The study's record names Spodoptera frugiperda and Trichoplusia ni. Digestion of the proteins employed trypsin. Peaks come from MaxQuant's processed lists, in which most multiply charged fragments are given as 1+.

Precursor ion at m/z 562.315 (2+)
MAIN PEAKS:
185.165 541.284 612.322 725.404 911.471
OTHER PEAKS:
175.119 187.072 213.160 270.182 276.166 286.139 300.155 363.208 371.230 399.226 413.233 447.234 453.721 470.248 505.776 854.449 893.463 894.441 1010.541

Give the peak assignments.
| m/z | ion |
|---|---|
| 175.119 | y1+ +R |
| 276.166 | y2+ +T |
| 470.248 | y4+ +GH |
| 541.284 | y5+ +A |
| 612.322 | y6+ +A |
| 725.404 | y7+ +L |
| 363.208 | y7++ |
| 854.449 | y8+ +E |
| 911.471 | y9+ +G |
| 1010.541 | y10+ +V |
| 505.776 | y10++ |
| 213.160 | b2+ +LV |
| 270.182 | b3+ +G |
| 399.226 | b4+ +E |
| 893.463 | y9-H2O+ |
| 894.441 | y9-NH3+ |
| 447.234 | y9-H2O++ |
| 185.165 | a2+ |
| 371.230 | a4+ |
| 187.072 | internal GE |
| 286.139 | internal VGE |
| 300.155 | internal GEL |

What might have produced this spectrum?
LVGELAAGHTR, probability 99%

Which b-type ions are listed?
b2, b3 and b4.

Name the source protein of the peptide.
N-terminal acetyltransferase B complex subunit MDM20 homolog (LOC113502879, A0A7E5WIA1, Trichoplusia ni), residues 744 to 754.